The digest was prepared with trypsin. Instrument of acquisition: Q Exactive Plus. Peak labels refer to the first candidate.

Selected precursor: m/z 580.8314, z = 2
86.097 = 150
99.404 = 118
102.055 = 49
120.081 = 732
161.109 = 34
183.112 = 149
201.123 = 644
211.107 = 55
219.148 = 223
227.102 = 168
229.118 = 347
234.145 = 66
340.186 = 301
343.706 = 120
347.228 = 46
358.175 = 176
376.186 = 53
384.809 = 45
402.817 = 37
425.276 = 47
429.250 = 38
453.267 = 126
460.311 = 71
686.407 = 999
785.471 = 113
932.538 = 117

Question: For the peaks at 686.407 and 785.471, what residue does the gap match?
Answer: For a gap of 99.064, the match is valine (V), with residue mass 99.068.

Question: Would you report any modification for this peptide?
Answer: No modification to report.

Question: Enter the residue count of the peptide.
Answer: It has 10 residues.

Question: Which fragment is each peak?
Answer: 686.407 y6 | 120.081 imm F | 201.123 a2 | 229.118 b2 | 340.186 internal-PEL | 358.175 b3-H2O | 227.102 internal-PE | 86.097 imm L/I | 453.267 internal-PELL | 343.706 y6(2+) | 932.538 y8 | 785.471 y7 | 460.311 y4 | 234.145 y2 | 211.107 b2-H2O | 376.186 b3 | 102.055 a1 | 347.228 y3

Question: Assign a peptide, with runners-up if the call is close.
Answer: EVFVPELLSK
Assignment confidence: 99%

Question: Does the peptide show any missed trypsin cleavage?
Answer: None present.

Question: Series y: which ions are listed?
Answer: y2, y3, y4, y6, y7 and y8.